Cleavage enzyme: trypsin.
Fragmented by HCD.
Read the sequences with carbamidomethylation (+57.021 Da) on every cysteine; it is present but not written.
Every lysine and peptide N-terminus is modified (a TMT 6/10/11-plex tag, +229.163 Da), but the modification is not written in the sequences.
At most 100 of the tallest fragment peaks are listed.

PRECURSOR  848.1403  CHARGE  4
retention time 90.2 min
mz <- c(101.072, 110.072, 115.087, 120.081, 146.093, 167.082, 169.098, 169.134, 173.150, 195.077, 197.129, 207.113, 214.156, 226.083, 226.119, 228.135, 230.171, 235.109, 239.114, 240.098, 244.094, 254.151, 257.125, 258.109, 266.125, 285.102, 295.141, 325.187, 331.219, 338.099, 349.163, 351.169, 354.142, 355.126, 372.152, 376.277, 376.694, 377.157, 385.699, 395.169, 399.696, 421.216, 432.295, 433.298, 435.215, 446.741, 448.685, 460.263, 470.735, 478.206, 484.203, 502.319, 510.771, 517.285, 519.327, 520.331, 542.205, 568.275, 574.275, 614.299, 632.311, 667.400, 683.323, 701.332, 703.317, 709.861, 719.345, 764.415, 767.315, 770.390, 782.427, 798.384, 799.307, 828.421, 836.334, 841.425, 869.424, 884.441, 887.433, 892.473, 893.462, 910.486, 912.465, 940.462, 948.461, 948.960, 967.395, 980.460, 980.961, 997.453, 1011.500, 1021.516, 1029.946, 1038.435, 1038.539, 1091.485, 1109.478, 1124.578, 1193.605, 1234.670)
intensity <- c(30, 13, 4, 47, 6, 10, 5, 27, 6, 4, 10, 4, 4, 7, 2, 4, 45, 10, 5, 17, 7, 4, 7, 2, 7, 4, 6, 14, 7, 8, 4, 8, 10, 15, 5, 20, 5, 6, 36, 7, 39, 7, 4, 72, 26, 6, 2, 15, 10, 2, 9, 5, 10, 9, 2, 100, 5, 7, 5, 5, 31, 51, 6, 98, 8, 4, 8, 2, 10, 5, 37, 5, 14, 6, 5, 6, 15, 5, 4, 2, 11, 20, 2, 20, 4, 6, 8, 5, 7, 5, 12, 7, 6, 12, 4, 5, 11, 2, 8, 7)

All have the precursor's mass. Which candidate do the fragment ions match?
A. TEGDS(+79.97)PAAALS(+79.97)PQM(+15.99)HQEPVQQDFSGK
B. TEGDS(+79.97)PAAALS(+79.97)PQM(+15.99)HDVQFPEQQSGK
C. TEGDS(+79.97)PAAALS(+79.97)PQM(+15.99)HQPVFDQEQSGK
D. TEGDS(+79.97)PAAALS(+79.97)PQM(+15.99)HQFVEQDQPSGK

A (TEGDS(+79.97)PAAALS(+79.97)PQM(+15.99)HQEPVQQDFSGK).

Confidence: 0.99
Identified fragments:
* 101.072 = Imm-Q
* 110.072 = Imm-H
* 120.081 = Imm-F
* 169.098 = internal PA
* 169.134 = internal PV-CO
* 197.129 = internal PV
* 207.113 = internal FS-CO
* 226.119 = internal PQ
* 228.135 = internal VQ
* 230.171 = whole tag
* 235.109 = internal FS
* 240.098 = internal QE-H2O
* 244.094 = internal QD
* 257.125 = internal QQ
* 258.109 = internal QE
* 266.125 = internal HQ
* 285.102 = internal M(+15.99)H
* 325.187 = internal PVQ
* 331.219 = b1+
* 372.152 = internal QQD
* 376.277 = y1+
* 377.157 = internal HQE-H2O
* 395.169 = internal HQE
* 433.298 = y2+
* 446.741 = y6-H2O++
* 460.263 = b2+
* 502.319 = y3-H2O+
* 510.771 = y7-H2O++
* 517.285 = b3+
* 520.331 = y3+
* 542.205 = internal M(+15.99)HQE
* 568.275 = internal PVQQD
* 614.299 = b4-H2O+
* 632.311 = b4+
* 667.400 = y4+
* 701.332 = b5-H3PO4+
* 764.415 = y5-H2O+
* 767.315 = internal PQM(+15.99)HQE
* 782.427 = y5+
* 798.384 = b6-H3PO4+
* 799.307 = b5+
* 869.424 = b7-H3PO4+
* 892.473 = y6-H2O+
* 893.462 = y6-NH3+
* 910.486 = y6+
* 940.462 = b8-H3PO4+
* 967.395 = b7+
* 1011.500 = b9-H3PO4+
* 1021.516 = y7-NH3+
* 1038.435 = b8+
* 1038.539 = y7+
* 1109.478 = b9+
* 1124.578 = b10-H3PO4+
* 1234.670 = y9+